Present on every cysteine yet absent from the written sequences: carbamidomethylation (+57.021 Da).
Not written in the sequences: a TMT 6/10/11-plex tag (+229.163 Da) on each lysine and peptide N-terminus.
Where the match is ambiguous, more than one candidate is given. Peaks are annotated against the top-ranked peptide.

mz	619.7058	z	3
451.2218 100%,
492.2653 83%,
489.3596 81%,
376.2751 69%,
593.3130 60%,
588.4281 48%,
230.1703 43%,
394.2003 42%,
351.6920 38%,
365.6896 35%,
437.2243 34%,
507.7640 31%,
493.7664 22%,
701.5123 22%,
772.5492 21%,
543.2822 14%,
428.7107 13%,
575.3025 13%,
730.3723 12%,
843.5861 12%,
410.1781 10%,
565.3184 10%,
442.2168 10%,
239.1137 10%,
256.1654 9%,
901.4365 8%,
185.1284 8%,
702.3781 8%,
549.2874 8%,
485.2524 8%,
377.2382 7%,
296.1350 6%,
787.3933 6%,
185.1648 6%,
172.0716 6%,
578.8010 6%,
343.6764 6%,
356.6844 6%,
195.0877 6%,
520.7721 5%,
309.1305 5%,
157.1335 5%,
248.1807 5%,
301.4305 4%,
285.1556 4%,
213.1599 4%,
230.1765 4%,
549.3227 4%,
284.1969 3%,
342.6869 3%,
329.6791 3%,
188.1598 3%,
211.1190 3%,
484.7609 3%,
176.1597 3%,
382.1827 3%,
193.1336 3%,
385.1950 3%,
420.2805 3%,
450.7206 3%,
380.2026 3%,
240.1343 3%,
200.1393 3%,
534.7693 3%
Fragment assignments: internal-LA-28 (157.13) | internal-GN (172.07) | internal-LA (185.13) | internal-LV-28 (185.16) | internal-HG (195.09) | internal-TH-28 (211.12) | internal-LV (213.16) | cleaved tag (230.17) | internal-TH (239.11) | internal-LAA (256.17) | internal-ALV (284.20) | internal-GNL (285.16) | internal-THG (296.14) | internal-HGN (309.13) | b4-18^2 (356.68) | b4^2 (365.69) | y1 (376.28) | b1 (377.24) | b5-18^2 (385.20) | b5^2 (394.20) | internal-THGN (410.18) | b6-18^2 (442.22) | b6^2 (451.22) | y2 (489.36) | b2 (492.27) | b7^2 (507.76) | b8-17^2 (534.77) | b8^2 (543.28) | a3 (565.32) | b3-18 (575.30) | b9^2 (578.80) | y3 (588.43) | b3 (593.31) | y4 (701.51) | a4 (702.38) | b4 (730.37) | y5 (772.55) | b5 (787.39) | y6 (843.59) | b6 (901.44)
Assignment: FDTHGNLAALVLK [99%]
Modifications: only the fixed ones; Elemental formula: C80[13C]8H143N19[15N]2O22; Calculated monoisotopic mass: 1856.0926 Da; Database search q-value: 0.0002; Protein match: Protein dispatched homolog 2 (Disp2, Q8CIP5); Residues: 849-861; Residues the ladder does not order: none

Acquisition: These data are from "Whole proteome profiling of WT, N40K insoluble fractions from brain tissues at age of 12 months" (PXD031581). The sample originates from Mus musculus. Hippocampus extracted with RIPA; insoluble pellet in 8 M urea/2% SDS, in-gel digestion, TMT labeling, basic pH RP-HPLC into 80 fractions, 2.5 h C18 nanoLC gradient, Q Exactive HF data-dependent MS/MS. Sample details: run type: fraction series; material: hippocampus; time: 12 months of age; extract: RIPA-insoluble fraction (8 M urea, 2% SDS); tmt mix: wild type and N40K transgenic; fraction: 30. Peptides were generated by digestion with trypsin. Instrument: Q Exactive HF, HCD.